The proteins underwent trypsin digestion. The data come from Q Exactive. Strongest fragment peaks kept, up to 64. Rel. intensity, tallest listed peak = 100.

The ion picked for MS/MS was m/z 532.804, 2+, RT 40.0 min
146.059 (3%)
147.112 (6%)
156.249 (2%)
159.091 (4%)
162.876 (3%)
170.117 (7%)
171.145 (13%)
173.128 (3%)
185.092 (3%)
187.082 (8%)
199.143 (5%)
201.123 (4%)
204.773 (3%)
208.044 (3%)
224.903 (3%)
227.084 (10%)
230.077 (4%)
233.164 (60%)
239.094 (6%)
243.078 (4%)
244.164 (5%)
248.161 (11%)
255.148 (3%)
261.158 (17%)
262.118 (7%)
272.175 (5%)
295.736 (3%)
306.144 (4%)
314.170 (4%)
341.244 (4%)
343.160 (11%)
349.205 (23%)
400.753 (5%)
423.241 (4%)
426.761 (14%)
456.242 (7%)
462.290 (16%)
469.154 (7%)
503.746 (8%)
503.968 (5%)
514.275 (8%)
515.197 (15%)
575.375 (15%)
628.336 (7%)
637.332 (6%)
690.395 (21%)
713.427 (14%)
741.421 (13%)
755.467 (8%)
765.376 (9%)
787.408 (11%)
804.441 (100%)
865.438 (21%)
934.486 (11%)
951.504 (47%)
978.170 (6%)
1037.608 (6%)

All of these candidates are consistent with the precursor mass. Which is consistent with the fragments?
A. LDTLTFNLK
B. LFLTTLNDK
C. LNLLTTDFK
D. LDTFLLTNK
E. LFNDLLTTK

Answer: E

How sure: 99%
Fragment ions: 147.112 [y1], 230.077 [int. ND], 233.164 [a2], 248.161 [y2], 261.158 [b2], 262.118 [int. FN], 343.160 [int. NDL], 349.205 [y3], 456.242 [int. NDLL], 462.290 [y4], 575.375 [y5], 690.395 [y6], 787.408 [y7-NH3], 804.441 [y7], 934.486 [y8-NH3], 951.504 [y8]